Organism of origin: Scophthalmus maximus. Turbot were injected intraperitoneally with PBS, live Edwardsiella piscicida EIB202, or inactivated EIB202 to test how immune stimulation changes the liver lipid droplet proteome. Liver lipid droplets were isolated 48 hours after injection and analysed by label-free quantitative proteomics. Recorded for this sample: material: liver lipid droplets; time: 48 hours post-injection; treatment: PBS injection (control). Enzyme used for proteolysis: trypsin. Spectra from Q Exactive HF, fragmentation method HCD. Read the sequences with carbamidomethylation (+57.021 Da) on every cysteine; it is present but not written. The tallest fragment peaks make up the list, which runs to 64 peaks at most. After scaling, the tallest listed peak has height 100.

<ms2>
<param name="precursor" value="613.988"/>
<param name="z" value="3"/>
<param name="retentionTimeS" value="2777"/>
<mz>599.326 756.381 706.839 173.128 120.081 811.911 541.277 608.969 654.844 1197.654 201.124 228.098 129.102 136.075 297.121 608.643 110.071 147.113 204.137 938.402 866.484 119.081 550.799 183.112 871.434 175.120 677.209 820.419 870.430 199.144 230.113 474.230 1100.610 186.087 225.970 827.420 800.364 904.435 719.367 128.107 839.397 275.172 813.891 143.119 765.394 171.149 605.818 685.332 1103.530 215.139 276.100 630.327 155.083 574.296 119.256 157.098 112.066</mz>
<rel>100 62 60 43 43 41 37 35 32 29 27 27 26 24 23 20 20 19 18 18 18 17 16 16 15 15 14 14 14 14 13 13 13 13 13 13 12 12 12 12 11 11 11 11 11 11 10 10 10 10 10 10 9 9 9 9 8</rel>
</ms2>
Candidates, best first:
- VTQGQEPPHLMSLFAGK - high
Monoisotopic mass: 1838.9349 Da; Backbone bonds with an ion: 8 of 16; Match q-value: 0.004; Neutral mass: 1838.942 Da; Residues the ladder does not order: V1-T2, G4-E6, P8-H9, L10-F14
What each peak is: {"y11++": 599.326, "y14++": 756.381, "a2": 173.128, "immonium F": 120.081, "y15-NH3++": 811.911, "y12-H2O++": 654.844, "y11": 1197.654, "b2": 201.124, "y1-H2O": 129.102, "immonium H": 110.071, "y1": 147.113, "y2": 204.137, "y8": 866.484, "y10++": 550.799, "b2-H2O": 183.112, "y15++": 820.419, "int. TQ": 230.113, "y10": 1100.610, "int. QG": 186.087, "y13-NH3++": 719.367, "y3": 275.172}